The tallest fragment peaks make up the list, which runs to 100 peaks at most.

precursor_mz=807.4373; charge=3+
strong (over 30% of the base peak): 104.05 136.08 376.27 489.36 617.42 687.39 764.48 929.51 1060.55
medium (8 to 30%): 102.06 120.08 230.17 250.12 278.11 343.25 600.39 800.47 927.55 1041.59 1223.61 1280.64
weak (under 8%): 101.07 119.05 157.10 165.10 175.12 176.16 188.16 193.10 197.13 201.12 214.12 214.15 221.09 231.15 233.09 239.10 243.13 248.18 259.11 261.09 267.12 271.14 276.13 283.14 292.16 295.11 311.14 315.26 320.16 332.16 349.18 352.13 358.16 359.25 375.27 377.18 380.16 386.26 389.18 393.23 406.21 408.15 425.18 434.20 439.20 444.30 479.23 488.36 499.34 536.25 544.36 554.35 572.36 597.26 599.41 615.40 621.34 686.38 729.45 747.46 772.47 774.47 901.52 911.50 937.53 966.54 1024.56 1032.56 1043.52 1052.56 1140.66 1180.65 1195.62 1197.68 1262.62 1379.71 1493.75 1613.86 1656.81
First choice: [+229.1629]-ITQDLEMYGVNYFQIK[+229.1629], 99%
PTMs: a TMT 6/10/11-plex tag on the N-terminus and a TMT 6/10/11-plex tag on K16; Chemical formula: C106[13C]8H176N22[15N]2O31S; Cleavages seen: 15 of 15; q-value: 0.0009; Neutral mass: 2419.290 Da; Residues the ladder does not order: none
Peaks accounted for: 101.07 -> imm(Q), 102.06 -> imm(E), 104.05 -> imm(M), 120.08 -> imm(F), 136.08 -> imm(Y), 157.10 -> int. GV, 193.10 -> int. YG-CO, 214.12 -> int. VN, 221.09 -> int. YG, 230.17 -> intact tag, 243.13 -> int. LE, 250.12 -> int. NY-CO, 261.09 -> int. EM, 267.12 -> int. MY-CO, 271.14 -> int. GVN, 276.13 -> int. FQ, 278.11 -> int. NY, 283.14 -> int. YF-CO, 295.11 -> int. MY, 311.14 -> int. YF, 315.26 -> a1, 320.16 -> int. YGV, 343.25 -> b1, 352.13 -> int. MYG, 358.16 -> int. DLE, 359.25 -> y1-NH3, 376.27 -> y1, 377.18 -> int. VNY, 425.18 -> int. NYF, 434.20 -> int. YGVN, 439.20 -> int. YFQ, 444.30 -> b2, 489.36 -> y2, 544.36 -> a3, 554.35 -> b3-H2O, 572.36 -> b3, 599.41 -> y3-H2O, 600.39 -> y3-NH3, 617.42 -> y3, 687.39 -> b4, 747.46 -> y4-NH3, 764.48 -> y4, 772.47 -> a5, 800.47 -> b5, 901.52 -> a6, 911.50 -> b6-H2O, 927.55 -> y5, 929.51 -> b6, 1024.56 -> y6-NH3, 1032.56 -> a7, 1041.59 -> y6, 1043.52 -> b7-NH3, 1060.55 -> b7, 1140.66 -> y7, 1180.65 -> y8-NH3, 1195.62 -> a8, 1197.68 -> y8, 1223.61 -> b8, 1262.62 -> b9-H2O, 1280.64 -> b9, 1379.71 -> b10, 1493.75 -> b11, 1656.81 -> b12

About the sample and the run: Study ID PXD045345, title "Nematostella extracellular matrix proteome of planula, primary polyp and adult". Species sampled: Nematostella vectensis. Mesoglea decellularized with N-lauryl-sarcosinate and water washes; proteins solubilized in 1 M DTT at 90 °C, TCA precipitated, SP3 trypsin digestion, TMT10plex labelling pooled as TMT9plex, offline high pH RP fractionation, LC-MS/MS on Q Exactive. Experimental condition: material: decellularized mesoglea (extracellular matrix). Protease for the digest: trypsin. Spectrometer: Q Exactive.